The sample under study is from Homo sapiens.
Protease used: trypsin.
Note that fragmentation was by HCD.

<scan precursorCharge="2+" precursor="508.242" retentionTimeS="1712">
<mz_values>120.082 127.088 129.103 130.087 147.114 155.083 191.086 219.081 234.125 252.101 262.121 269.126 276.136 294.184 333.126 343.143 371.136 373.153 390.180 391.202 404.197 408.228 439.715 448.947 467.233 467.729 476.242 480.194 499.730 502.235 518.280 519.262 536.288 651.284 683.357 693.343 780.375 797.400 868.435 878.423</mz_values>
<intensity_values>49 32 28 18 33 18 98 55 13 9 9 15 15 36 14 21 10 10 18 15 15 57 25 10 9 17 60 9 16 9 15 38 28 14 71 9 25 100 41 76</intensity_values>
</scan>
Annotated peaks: 147.114 y1, 294.184 y2, 408.228 y3, 536.288 y4, 683.357 y5, 797.400 y6, 868.435 y7, 219.081 b2, 333.126 b3, 480.194 b4, 129.103 y1-H2O, 130.087 y1-NH3, 391.202 y3-NH3, 518.280 y4-H2O, 519.262 y4-NH3, 780.375 y6-NH3, 155.083 b2-CH4SO, 269.126 b3-CH4SO, 191.086 a2, 476.242 precursor-CH4SO++, 499.730 precursor-NH3++, 234.125 int. NF-CO, 262.121 int. NF, 276.136 int. FQ, 390.180 int. NFQ, 120.082 immonium F
Proposed sequence: M(ox)ANFQNFK
Confidence: 99%
Mods: oxidation on M1
Formula: C45H66N12O13S
Theoretical neutral mass: 1014.4593 Da
Cleavages seen: 7 of 7
Source protein: Hypoxia-inducible factor 1-alpha inhibitor (HIF1AN, Q9NWT6)
Organism: Homo sapiens
Measured neutral mass: 1014.469 Da
Order not shown by the fragments: none